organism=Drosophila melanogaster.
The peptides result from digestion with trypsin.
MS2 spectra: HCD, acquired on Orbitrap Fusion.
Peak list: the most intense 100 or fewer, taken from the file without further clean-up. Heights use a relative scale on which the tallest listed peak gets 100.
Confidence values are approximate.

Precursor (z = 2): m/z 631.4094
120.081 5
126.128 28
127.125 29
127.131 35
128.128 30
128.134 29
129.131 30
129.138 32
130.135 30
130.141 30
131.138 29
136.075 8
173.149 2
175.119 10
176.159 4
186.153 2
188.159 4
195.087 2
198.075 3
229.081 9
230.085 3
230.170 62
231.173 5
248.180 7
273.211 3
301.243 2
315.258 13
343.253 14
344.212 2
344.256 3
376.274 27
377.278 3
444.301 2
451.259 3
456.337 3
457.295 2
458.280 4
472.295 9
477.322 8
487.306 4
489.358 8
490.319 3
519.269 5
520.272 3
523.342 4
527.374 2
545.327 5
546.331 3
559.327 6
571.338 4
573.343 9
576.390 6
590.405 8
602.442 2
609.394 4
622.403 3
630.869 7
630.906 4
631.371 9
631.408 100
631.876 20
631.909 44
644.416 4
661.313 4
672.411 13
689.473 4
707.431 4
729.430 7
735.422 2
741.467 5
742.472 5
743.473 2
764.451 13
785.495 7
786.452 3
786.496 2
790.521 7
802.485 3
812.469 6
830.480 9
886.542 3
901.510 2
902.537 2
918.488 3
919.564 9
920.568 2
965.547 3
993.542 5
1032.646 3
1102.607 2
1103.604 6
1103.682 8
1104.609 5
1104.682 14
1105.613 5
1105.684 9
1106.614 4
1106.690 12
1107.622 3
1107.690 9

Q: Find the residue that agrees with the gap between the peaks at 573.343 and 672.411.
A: The match is valine (V): gap 99.068, residue mass 99.068.

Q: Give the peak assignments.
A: 126.128 -> reporter | 127.125 -> reporter | 127.131 -> reporter | 128.128 -> reporter | 128.134 -> reporter | 129.131 -> reporter | 129.138 -> reporter | 130.135 -> reporter | 130.141 -> reporter | 131.138 -> reporter | 230.170 -> intact tag | 231.173 -> intact tag isotope | 315.258 -> a1 | 343.253 -> b1 | 344.256 -> b1 isotope | 376.274 -> y1 | 377.278 -> y1 isotope | 444.301 -> a2 | 472.295 -> b2 | 477.322 -> y2 | 573.343 -> b3 | 590.405 -> y3 | 622.403 -> p-18^2 | 631.408 -> p^2 | 631.909 -> p^2 isotope | 644.416 -> a4 | 672.411 -> b4 | 689.473 -> y4 | 785.495 -> b5 | 786.496 -> b5 isotope | 790.521 -> y5 | 886.542 -> b6 | 902.537 -> y6-17 | 919.564 -> y6 | 920.568 -> y6 isotope

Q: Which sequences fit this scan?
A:
1. [+229.1629]-LETVLTK[+229.1629]	confident

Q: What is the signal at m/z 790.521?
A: m/z 790.521 is identified as y5, representing the last 5 residues (TVLTK), charge 1+.

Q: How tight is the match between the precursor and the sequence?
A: The calculated value is m/z 631.4102, and the resulting error is -1.3 ppm.

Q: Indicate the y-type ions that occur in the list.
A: y1, y2, y3, y4, y5 and y6.

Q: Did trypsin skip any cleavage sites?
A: It has none.